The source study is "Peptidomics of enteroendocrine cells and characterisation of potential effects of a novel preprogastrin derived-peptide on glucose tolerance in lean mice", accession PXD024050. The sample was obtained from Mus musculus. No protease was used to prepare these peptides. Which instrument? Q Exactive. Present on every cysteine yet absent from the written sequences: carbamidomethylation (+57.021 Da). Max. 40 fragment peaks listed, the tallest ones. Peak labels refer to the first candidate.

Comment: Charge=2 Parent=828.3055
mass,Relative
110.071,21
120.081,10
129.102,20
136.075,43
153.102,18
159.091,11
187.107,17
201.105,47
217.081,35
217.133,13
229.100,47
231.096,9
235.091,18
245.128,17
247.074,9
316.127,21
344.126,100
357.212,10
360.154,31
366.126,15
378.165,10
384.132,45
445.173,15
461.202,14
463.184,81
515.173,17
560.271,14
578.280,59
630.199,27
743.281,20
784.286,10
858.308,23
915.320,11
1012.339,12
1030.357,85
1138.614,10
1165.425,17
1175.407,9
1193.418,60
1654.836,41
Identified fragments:
ion	m/z
PMD internal	344.126
b9	1030.357
y4	463.184
b10	1193.418
PM-CO internal	201.105
PM internal	229.100
b3	384.132
imm. Y	136.075
y2-H2O	217.081
MDL internal	360.154
b5	630.199
b7	858.308
imm. H	110.071
b6	743.281
y2	235.091
b4	515.173
a10	1165.425
y4-H2O	445.173
b9-H2O	1012.339
b10-H2O	1175.407
b2	247.074
Top hit: DMHMDLDGDYPMDT (99%)
Mods: none
Chemical formula: C67H98N16O27S3
Mass error: +0.9 ppm
Intensity explained: 70%
Organism: Mus musculus
Neutral mass: 1654.596 Da